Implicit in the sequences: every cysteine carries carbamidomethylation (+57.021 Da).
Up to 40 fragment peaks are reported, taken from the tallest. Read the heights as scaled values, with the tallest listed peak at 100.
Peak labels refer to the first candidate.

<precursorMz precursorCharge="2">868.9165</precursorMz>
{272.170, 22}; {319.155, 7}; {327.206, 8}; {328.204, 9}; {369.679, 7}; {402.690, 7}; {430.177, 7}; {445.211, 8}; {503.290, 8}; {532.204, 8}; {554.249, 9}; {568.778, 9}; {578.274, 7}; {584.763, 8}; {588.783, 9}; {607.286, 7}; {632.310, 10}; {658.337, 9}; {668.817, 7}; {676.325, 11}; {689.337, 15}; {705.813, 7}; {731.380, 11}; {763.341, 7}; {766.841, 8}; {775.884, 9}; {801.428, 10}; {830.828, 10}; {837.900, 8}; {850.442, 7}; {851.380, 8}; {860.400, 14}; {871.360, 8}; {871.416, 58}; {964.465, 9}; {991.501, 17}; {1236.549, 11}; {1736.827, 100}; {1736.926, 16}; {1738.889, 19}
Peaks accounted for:
319.155 → y3
327.206 → b3
503.290 → y5
588.783 → y11-NH3^2
632.310 → y6
705.813 → y13^2
731.380 → y7
860.400 → prec-NH3^2
991.501 → y9
Hits:
- VINGCSDLM[Oxidation]VEALGDK [90%]
Mods: oxidation on M9
Molecular formula: C71H121N19O27S2
Calculated monoisotopic mass: 1735.8121 Da
Precursor error: +3.7 ppm
Share of listed intensity explained: 17%
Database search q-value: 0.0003
Protein: Endoribonuclease L-PSP (CCNA_02241, A0A0H3CA66)
Organism: Caulobacter vibrioides
Residues whose order the peaks leave open: V1-N3, G4-D7, L8-M9, A12-L13, G14-K16

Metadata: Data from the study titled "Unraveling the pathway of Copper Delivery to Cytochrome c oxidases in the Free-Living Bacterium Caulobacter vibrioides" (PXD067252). The sample derives from Caulobacter vibrioides NA1000. Experimental condition: strain: NA1000; material: whole cells. Proteolysis: trypsin. Note that the instrument was timsTOF Pro.